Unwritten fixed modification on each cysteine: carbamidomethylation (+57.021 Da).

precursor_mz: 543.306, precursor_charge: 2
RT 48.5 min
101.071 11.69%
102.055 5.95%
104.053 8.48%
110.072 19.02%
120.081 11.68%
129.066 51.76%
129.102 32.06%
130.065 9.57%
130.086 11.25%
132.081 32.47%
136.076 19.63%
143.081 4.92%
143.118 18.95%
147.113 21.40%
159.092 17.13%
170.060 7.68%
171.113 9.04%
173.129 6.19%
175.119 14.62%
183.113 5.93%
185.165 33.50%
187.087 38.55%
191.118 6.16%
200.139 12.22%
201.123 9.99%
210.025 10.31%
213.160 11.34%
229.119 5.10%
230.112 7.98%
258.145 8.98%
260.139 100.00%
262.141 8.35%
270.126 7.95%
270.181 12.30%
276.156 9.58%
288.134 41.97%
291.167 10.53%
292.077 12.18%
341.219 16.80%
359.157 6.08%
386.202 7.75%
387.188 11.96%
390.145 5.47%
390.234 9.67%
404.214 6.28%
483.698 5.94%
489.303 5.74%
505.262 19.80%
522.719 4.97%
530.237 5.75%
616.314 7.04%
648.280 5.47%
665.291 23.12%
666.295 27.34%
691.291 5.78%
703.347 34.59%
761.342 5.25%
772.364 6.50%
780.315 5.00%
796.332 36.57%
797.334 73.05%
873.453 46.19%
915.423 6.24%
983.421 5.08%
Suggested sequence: LVGISAQQNR [likely, 80%]; alternatively other [long shot, 20%]
Fragment assignments:
y(1): 175.12
y(5): 616.31
y(6): 703.35
y(8): 873.45
b(2): 213.16
b(3): 270.18
a(2): 185.17
immonium Q: 101.07

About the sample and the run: Sampled organism(s): Dreissena rostriformis bugensis. Conditions of this sample: material: digestive gland. The protein sample was treated with trypsin for digestion. Mass spectrometer: Q Exactive HF-X.